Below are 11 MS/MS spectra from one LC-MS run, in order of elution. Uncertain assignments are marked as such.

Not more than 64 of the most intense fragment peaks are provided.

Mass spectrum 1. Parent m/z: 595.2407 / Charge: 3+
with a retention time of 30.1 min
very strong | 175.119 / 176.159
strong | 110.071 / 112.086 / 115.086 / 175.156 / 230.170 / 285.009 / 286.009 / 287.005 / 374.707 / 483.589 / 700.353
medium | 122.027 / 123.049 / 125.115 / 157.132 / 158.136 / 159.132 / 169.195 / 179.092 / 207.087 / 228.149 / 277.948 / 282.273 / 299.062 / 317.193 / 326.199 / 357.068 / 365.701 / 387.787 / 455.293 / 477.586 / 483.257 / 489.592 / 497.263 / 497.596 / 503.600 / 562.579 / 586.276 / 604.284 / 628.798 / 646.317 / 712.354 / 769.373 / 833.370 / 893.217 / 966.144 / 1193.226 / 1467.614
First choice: unknown

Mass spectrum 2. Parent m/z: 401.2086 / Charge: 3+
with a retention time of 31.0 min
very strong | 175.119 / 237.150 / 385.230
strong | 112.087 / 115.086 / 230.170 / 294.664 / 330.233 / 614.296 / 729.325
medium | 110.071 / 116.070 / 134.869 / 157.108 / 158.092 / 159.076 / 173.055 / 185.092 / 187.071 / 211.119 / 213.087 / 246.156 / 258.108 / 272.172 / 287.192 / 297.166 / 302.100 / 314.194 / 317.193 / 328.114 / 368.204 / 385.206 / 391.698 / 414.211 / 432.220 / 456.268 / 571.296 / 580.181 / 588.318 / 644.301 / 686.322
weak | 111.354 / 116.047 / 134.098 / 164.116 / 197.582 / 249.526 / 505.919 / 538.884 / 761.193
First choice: (tmt)-GDPDDAARR (prob. 0.70)
What each peak is: 175.119 y(1); 237.150 y(4)²⁺; 385.230 y(3)-NH3; 294.664 y(5)²⁺; 112.087 Imm-R-NH3; 614.296 b(4); 230.170 whole tag; 729.325 b(5); 158.092 y(1)-NH3; 456.268 y(4)-NH3; 159.076 DA-CO internal; 185.092 DP-CO internal; 287.192 b(1); 686.322 y(6)-NH3; 571.296 y(5)-NH3; 314.194 y(2)-NH3; 213.087 DP internal; 328.114 DPD internal; 187.071 DA internal; 157.108 y(1)-H2O; 588.318 y(5); 414.211 DAAR internal; 258.108 DAA internal; 391.698 y(7)-H2O²⁺; 302.100 DDA internal

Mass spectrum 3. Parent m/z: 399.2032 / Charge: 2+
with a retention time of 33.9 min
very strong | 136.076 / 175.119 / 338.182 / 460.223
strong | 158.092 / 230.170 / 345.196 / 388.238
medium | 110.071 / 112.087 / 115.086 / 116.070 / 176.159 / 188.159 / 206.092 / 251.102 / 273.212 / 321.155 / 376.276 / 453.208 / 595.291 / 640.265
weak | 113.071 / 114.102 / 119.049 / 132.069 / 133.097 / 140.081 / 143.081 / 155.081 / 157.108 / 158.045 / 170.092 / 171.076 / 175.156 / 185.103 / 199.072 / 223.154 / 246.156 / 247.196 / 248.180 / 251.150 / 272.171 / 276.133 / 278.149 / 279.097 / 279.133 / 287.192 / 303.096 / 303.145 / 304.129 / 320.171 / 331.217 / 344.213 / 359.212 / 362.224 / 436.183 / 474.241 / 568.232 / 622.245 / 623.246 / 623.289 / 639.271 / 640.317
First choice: no confident match

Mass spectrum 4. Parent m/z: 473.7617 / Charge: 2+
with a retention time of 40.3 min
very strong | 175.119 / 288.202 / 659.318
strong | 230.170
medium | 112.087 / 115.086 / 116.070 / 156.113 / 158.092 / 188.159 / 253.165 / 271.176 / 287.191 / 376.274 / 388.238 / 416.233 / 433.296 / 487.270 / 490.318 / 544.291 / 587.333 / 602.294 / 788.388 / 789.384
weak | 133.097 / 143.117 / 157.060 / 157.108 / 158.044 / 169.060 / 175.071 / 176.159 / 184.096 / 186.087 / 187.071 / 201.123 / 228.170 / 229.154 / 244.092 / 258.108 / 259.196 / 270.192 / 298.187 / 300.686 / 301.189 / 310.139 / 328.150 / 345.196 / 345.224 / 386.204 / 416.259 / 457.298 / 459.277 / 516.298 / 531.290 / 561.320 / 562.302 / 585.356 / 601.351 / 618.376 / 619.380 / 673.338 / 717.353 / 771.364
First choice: (tmt)-GEAGDLR (prob. 0.75)
What each peak is: 288.202 y(2); 659.318 b(5); 175.119 y(1); 230.170 whole tag; 416.233 b(2); 158.092 y(1)-NH3; 271.176 y(2)-NH3; 544.291 b(4); 487.270 b(3); 388.238 a(2); 287.191 b(1); 112.087 Imm-R-NH3; 531.290 y(5); 459.277 a(3); 157.108 y(1)-H2O; 258.108 EAG internal; 244.092 AGD internal; 259.196 a(1); 270.192 y(2)-H2O; 516.298 a(4); 386.204 y(3)-NH3

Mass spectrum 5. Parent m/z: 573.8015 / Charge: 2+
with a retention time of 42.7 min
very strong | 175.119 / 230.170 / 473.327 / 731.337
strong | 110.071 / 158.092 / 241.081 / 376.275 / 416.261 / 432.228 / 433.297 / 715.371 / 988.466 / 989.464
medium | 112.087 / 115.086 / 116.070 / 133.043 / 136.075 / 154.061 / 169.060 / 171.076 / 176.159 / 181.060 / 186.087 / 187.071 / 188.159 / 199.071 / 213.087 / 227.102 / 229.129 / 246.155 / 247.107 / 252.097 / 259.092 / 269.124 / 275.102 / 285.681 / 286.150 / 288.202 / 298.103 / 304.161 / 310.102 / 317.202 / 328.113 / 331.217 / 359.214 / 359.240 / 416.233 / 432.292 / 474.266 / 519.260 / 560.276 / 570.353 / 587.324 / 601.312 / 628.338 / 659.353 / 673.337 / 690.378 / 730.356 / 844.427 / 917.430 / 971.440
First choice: (tmt)-SDSGPDLAR (prob. 0.90)
What each peak is: 175.119 y(1); 230.170 whole tag; 715.371 y(7); 432.228 b(2); 158.092 y(1)-NH3; 519.260 b(3); 112.087 Imm-R-NH3; 359.240 y(3); 246.155 y(2); 673.337 b(5); 628.338 y(6); 317.202 b(1); 229.129 y(2)-NH3; 474.266 y(4)

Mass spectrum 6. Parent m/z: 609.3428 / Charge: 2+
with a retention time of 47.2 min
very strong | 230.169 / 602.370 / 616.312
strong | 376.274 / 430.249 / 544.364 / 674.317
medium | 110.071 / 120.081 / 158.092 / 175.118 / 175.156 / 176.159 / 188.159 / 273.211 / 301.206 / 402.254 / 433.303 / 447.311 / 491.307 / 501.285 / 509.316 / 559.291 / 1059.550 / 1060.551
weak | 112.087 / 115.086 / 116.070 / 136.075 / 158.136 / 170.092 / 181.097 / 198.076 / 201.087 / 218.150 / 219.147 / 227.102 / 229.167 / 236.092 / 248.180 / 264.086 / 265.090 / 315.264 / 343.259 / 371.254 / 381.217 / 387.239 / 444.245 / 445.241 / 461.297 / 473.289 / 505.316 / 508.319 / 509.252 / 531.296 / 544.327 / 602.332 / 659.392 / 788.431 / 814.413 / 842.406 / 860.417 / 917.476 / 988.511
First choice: (tmt)-AEEDPAK(tmt) (prob. 0.70); else (tmt)-AEADPEK(tmt) (prob. 0.15)
What each peak is for the leading candidate: 230.169 whole tag; 376.274 y(1); 544.364 y(3); 674.317 b(4); 430.249 b(2); 301.206 b(1); 273.211 a(1); 402.254 a(2); 559.291 b(3); 447.311 y(2); 842.406 b(6); 531.296 a(3); 788.431 y(5); 814.413 a(6); 917.476 y(6); 659.392 y(4)

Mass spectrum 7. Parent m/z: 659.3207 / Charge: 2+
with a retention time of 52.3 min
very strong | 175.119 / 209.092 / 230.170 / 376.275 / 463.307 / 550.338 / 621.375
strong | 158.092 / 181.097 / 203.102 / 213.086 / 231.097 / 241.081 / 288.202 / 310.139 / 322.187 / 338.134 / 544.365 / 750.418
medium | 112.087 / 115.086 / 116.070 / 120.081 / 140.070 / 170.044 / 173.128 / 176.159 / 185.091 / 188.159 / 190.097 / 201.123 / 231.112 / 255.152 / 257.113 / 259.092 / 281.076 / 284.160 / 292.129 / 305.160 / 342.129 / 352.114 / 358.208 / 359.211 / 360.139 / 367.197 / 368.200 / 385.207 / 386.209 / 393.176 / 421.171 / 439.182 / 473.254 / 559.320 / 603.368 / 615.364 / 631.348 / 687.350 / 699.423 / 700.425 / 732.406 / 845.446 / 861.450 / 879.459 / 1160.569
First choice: not identified

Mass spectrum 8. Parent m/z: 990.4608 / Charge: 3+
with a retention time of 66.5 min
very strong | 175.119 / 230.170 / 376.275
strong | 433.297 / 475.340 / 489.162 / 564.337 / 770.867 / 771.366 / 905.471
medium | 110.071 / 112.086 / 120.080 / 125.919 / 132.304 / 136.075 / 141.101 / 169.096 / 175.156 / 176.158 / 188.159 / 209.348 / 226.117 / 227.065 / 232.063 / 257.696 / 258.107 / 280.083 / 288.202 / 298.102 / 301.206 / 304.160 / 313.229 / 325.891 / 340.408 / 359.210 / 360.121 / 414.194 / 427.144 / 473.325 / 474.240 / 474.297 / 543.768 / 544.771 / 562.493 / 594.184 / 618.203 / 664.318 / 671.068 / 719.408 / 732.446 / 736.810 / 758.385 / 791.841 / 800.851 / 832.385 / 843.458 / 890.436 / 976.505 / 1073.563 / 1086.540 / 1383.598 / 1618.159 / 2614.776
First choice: no peptide assigned

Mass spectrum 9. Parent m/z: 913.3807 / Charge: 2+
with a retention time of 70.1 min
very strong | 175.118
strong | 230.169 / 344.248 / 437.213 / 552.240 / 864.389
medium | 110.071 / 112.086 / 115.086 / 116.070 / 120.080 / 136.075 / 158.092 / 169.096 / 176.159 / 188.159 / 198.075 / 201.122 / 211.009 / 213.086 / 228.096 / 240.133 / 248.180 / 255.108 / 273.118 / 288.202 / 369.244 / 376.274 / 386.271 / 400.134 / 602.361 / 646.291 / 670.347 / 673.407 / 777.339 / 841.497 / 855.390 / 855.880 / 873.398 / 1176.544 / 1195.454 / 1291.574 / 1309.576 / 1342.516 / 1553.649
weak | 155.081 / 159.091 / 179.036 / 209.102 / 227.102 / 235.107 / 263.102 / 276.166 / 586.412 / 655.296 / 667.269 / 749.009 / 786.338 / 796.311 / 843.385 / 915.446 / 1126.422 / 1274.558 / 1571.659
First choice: (tmt)-RFS(ph)SGGEEDDFDR (prob. 0.95)
What each peak is: 175.118 y(1); 437.213 y(3); 230.169 whole tag; 552.240 y(4); 864.389 p-H3PO4²⁺; 120.080 Imm-F; 158.092 y(1)-NH3; 112.086 Imm-R-NH3; 1291.574 b(10)-H3PO4; 386.271 b(1); 273.118 y(2)-NH3; 1176.544 b(9)-H3PO4; 602.361 b(3)-H3PO4; 1195.454 y(11)-H3PO4; 646.291 b(10)-H3PO4²⁺; 777.339 b(12)-H3PO4²⁺; 1342.516 y(12)-H3PO4; 263.102 DF internal; 1126.422 y(10); 667.269 y(5); 235.107 DF-CO internal; 796.311 y(6)

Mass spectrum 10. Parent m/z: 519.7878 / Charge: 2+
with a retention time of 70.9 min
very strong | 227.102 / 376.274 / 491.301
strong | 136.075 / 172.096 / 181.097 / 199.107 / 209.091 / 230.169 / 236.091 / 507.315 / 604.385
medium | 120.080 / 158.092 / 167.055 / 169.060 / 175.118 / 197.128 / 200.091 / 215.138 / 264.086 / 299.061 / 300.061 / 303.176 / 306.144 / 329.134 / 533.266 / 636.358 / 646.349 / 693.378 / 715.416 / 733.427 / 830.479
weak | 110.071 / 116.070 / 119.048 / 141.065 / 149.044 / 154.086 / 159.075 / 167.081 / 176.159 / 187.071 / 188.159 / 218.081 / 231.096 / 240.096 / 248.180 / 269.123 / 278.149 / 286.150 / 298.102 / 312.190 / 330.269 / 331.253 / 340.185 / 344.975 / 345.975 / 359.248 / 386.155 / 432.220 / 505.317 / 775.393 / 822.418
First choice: unknown

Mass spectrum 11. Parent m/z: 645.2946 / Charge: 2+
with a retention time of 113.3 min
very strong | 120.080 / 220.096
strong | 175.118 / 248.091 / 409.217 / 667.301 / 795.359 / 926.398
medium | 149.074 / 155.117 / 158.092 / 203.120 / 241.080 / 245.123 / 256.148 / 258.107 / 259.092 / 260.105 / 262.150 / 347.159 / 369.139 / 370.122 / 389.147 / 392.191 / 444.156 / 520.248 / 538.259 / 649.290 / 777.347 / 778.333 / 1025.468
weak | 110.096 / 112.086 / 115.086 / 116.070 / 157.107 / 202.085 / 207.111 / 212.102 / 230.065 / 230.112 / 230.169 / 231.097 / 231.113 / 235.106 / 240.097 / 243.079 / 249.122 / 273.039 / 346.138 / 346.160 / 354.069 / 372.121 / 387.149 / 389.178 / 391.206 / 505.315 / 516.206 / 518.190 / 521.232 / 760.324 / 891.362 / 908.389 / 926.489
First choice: no confident match

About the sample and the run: Derived from Homo sapiens. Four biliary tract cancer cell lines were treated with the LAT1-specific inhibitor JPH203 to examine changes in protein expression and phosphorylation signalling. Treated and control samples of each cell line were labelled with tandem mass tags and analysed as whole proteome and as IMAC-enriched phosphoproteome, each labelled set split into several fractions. Sample conditions: strain: KKU-213; material: biliary tract cancer cells; extract: whole proteome. Digestion of the proteins employed trypsin. Acquisition was done on Q Exactive.